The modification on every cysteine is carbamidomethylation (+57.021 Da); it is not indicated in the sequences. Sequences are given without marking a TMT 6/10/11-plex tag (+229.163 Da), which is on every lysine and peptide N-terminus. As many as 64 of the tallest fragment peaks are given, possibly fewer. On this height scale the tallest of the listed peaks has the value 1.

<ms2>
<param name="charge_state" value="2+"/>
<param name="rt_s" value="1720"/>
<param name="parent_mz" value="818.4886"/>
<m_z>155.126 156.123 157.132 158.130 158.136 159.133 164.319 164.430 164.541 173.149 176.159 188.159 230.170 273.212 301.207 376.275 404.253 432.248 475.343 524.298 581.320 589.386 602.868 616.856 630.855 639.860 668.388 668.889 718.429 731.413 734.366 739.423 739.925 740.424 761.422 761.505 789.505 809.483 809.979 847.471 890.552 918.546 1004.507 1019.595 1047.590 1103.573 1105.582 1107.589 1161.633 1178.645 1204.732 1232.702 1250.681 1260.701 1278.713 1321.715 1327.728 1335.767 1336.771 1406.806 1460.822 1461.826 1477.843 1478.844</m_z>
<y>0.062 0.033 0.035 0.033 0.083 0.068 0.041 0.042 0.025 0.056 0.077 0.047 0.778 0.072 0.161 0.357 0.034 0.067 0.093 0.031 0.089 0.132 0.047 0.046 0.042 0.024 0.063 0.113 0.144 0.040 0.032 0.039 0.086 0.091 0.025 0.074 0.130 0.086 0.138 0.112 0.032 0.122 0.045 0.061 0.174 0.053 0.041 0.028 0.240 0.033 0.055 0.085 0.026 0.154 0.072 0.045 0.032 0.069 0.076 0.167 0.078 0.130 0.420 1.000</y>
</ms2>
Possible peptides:
1. AMKEENVK (confidence 99%)
Calculated monoisotopic mass: 1634.9634 Da
Intensity explained: 53%
Cleavages seen: 7 of 7
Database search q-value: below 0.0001
Protein match: Carbamoyl-phosphate synthase [ammonia], mitochondrial (Cps1, Q8C196)
Location: 451-458
Taxon: Mus musculus
Observed mass: 1634.963 Da
Residues whose order the peaks leave open: none
Peak assignments:
* 376.28 = y1+
* 475.34 = y2+
* 589.39 = y3+
* 718.43 = y4+
* 847.47 = y5+
* 1204.73 = y6+
* 602.87 = y6++
* 1335.77 = y7+
* 668.39 = y7++
* 301.21 = b1+
* 432.25 = b2+
* 789.51 = b3+
* 918.55 = b4+
* 1047.59 = b5+
* 524.30 = b5++
* 1161.63 = b6+
* 581.32 = b6++
* 1260.70 = b7+
* 630.86 = b7++
* 273.21 = a1+
* 404.25 = a2+
* 761.51 = a3+
* 890.55 = a4+
* 1019.60 = a5+
* 1232.70 = a7+
* 809.48 = precursor-H2O++
* 809.98 = precursor-NH3++
* 230.17 = cleaved tag
* 1336.77 = y7+ isotope

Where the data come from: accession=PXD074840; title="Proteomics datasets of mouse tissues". Organism of origin: Mus musculus. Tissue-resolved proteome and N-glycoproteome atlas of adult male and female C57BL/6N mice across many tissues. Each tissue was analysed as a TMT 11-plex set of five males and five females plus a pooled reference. Experimental condition: strain: C57BL/6N; sex: male and female mixed in TMT set. Peptides were produced with trypsin as the protease. Spectra from Orbitrap Exploris 240, fragmentation method HCD.